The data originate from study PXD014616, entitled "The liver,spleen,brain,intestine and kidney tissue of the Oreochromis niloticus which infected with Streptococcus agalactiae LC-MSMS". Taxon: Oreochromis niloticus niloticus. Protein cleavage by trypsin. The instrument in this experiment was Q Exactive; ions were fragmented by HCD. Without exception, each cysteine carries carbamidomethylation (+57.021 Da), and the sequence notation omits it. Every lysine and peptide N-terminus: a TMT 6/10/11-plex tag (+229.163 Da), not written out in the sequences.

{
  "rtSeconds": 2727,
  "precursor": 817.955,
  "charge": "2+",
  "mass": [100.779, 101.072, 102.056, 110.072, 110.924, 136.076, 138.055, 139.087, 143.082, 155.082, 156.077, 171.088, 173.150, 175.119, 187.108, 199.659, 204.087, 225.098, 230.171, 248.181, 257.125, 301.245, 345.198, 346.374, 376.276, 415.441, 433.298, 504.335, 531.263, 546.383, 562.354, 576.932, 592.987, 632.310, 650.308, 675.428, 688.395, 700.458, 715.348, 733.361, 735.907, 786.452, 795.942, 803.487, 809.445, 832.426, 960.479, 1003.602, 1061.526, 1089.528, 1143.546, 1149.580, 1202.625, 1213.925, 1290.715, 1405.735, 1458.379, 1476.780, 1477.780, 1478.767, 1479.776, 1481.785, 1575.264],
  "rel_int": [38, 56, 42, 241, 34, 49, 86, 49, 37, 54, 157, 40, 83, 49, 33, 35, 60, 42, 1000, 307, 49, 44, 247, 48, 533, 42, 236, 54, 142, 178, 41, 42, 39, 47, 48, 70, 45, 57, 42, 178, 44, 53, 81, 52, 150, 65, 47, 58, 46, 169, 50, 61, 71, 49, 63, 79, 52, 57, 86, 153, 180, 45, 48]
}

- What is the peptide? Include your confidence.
  * N(+0.98)GETTVQELGK - high, 99%

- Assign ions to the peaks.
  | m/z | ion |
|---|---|
| 376.276 | y1+ |
| 433.298 | y2+ |
| 546.383 | y3+ |
| 675.428 | y4+ |
| 803.487 | y5+ |
| 1003.602 | y7+ |
| 1290.715 | y10+ |
| 345.198 | b1+ |
| 531.263 | b3+ |
| 632.310 | b4+ |
| 733.361 | b5+ |
| 832.426 | b6+ |
| 960.479 | b7+ |
| 1089.528 | b8+ |
| 786.452 | y5-NH3+ |
| 715.348 | b5-H2O+ |
| 809.445 | precursor-NH3++ |
| 101.072 | immonium Q |
| 102.056 | immonium E |
| 230.171 | whole tag |

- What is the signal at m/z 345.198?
  m/z 345.198 represents b1+, namely the first residue (N), charge 1+.

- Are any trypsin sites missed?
  Missed cleavages: none.